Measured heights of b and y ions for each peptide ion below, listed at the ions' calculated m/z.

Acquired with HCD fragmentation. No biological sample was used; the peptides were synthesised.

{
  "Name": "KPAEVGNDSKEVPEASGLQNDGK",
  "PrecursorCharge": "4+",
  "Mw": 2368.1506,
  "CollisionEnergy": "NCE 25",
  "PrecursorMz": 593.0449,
  "ions": [[147.113,2,"y1"],[204.134,8,"y2"],[226.155,2,"b2"],[281.135,4,"y5++"],[319.161,4,"y3"],[337.677,10,"y6++"],[366.188,12,"y7++"],[406.201,2,"b8++"],[409.704,39,"y8++"],[426.235,2,"b4"],[433.204,20,"y4"],[445.222,10,"y9++"],[451.233,6,"b13+++"],[494.247,6,"b14+++"],[513.764,1,"b10++"],[517.927,9,"b15+++"],[525.303,4,"b5"],[546.937,7,"b16+++"],[558.270,5,"y11++"],[561.263,65,"y5"],[578.286,7,"b11++"],[582.325,2,"b6"],[603.639,2,"b18+++"],[627.820,71,"b12++"],[674.347,22,"y6"],[676.346,4,"b13++"],[684.340,1,"b20+++"],[696.367,1,"b7"],[731.368,50,"y7"],[740.868,100,"b14++"],[741.689,1,"b22+++"],[776.386,68,"b15++"],[811.394,9,"b8"],[818.400,37,"y8"],[819.902,15,"b16++"],[848.413,57,"b17++"],[889.437,12,"y9"],[898.427,1,"b9"],[904.955,5,"b18++"],[1018.480,2,"y10"],[1254.632,2,"b12"]]
}

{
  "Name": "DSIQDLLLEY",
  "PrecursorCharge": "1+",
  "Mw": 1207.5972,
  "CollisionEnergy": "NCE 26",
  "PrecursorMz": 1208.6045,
  "ions": [[311.124,2,"y2"],[316.150,6,"b3"],[424.208,2,"y3"],[444.209,13,"b4"],[537.292,2,"y4"],[559.236,32,"b5"],[650.376,3,"y5"],[672.320,74,"b6"],[785.404,100,"b7"],[893.461,4,"y7"],[898.488,51,"b8"],[1027.531,29,"b9"]]
}

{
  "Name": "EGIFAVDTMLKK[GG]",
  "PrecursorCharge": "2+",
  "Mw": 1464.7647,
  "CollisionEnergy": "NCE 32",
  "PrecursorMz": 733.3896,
  "ions": [[187.071,42,"b2"],[261.156,40,"y1"],[300.155,53,"b3"],[389.251,72,"y2"],[447.224,6,"b4"],[502.335,26,"y3"],[518.261,16,"b5"],[633.375,17,"y4"],[734.423,38,"y5"],[833.404,7,"b8"],[849.450,100,"y6"],[948.518,95,"y7"],[1019.555,79,"y8"],[1166.624,52,"y9"]]
}

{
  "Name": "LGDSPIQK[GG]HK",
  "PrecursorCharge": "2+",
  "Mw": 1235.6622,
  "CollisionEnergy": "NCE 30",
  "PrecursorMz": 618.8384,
  "ions": [[147.113,15,"y1"],[171.113,19,"b2"],[284.172,22,"y2"],[286.140,25,"b3"],[373.172,19,"b4"],[432.756,58,"y6++"],[476.272,71,"y7++"],[526.310,24,"y3"],[533.786,27,"y8++"],[562.296,66,"y9++"],[654.368,30,"y4"],[767.452,14,"y5"],[864.505,100,"y6"],[951.537,19,"y7"],[1066.564,13,"y8"],[1123.585,14,"y9"]]
}

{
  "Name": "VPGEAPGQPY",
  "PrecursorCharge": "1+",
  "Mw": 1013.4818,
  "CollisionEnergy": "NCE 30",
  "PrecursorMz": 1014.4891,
  "ions": [[182.081,8,"y1"],[197.128,5,"b2"],[254.150,2,"b3"],[279.134,56,"y2"],[383.193,14,"b4"],[407.193,3,"y3"],[454.230,48,"b5"],[464.214,2,"y4"],[551.282,4,"b6"],[561.267,100,"y5"],[608.304,7,"b7"],[632.304,20,"y6"],[736.362,80,"b8"],[833.415,2,"b9"],[915.421,17,"y9"]]
}

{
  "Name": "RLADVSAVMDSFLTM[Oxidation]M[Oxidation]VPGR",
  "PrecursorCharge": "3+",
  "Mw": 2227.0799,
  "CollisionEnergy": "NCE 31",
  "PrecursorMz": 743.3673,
  "ions": [[175.119,24,"y1"],[232.140,6,"y2"],[329.193,100,"y3"],[406.735,12,"b8++"],[428.262,10,"y4"],[456.257,7,"b4"],[468.736,6,"y8++"],[472.255,10,"b9++"],[573.285,12,"b11++"],[575.297,14,"y5"],[642.357,9,"b6"],[713.394,39,"b7"],[722.332,11,"y6"],[753.885,8,"b14++"],[812.462,45,"b8"],[823.380,34,"y7"],[936.464,21,"y8"],[943.503,11,"b9"],[1058.530,13,"b10"],[1145.562,14,"b11"],[1170.565,5,"y10"],[1292.630,14,"b12"],[1405.714,11,"b13"],[1416.632,5,"y12"]]
}

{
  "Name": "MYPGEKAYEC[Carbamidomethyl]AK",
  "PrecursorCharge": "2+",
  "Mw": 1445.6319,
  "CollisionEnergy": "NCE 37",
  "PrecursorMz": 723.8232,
  "ions": [[147.113,29,"y1"],[218.150,20,"y2"],[295.111,13,"b2"],[378.181,42,"y3"],[435.213,8,"y7++"],[499.734,3,"y8++"],[507.223,27,"y4"],[528.245,24,"y9++"],[576.771,100,"y10++"],[658.303,5,"y11++"],[670.286,48,"y5"],[741.324,77,"y6"],[869.419,33,"y7"],[998.461,15,"y8"],[1055.483,43,"y9"],[1152.535,50,"y10"]]
}

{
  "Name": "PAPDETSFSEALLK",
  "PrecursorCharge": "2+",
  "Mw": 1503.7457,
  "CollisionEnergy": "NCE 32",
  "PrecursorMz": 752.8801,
  "ions": [[147.113,16,"y1"],[169.097,31,"b2"],[260.197,15,"y2"],[266.150,2,"b3"],[373.281,6,"y3"],[381.177,5,"b4"],[444.318,8,"y4"],[510.219,3,"b5"],[573.361,3,"y5"],[611.267,1,"b6"],[660.393,9,"y6"],[668.835,100,"y12++"],[704.354,13,"y13++"],[807.461,13,"y7"],[894.493,26,"y8"],[995.541,23,"y9"],[1061.442,2,"b10"],[1124.583,19,"y10"],[1132.479,3,"b11"],[1239.610,22,"y11"],[1245.563,3,"b12"],[1336.663,32,"y12"],[1407.700,5,"y13"]]
}

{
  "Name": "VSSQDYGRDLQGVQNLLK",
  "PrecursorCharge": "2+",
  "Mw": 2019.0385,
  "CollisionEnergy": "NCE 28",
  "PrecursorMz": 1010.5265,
  "ions": [[147.113,27,"y1"],[187.108,5,"b2"],[260.197,50,"y2"],[373.281,26,"y3"],[402.198,2,"b4"],[487.324,38,"y4"],[517.225,17,"b5"],[615.382,39,"y5"],[625.294,3,"b11++"],[653.805,17,"b12++"],[670.886,2,"y12++"],[680.289,2,"b6"],[703.339,13,"b13++"],[714.451,6,"y6"],[752.418,100,"y13++"],[767.368,27,"b14++"],[771.472,28,"y7"],[809.931,6,"y14++"],[824.390,62,"b15++"],[873.960,5,"y15++"],[880.932,88,"b16++"],[893.411,11,"b8"],[899.531,9,"y8"],[917.476,15,"y16++"],[937.474,9,"b17++"],[960.992,12,"y17++"],[1008.438,34,"b9"],[1012.615,26,"y9"],[1121.522,22,"b10"],[1127.642,6,"y10"],[1249.581,44,"b11"],[1306.602,12,"b12"],[1340.765,2,"y12"],[1405.671,52,"b13"],[1503.828,8,"y13"],[1533.729,22,"b14"],[1618.855,2,"y14"],[1647.772,13,"b15"],[1760.856,16,"b16"],[1873.940,8,"b17"]]
}

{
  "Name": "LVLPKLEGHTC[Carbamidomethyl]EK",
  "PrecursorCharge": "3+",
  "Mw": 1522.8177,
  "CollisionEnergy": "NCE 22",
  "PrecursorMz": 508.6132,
  "ions": [[213.160,28,"b2"],[326.244,5,"b3"],[366.161,5,"y6++"],[494.303,2,"b9++"],[537.234,3,"y4"],[551.271,3,"y9++"],[599.798,60,"y10++"],[656.340,100,"y11++"],[689.363,1,"b12++"],[705.874,15,"y12++"],[731.314,2,"y6"],[793.518,2,"b7"],[973.441,2,"y8"]]
}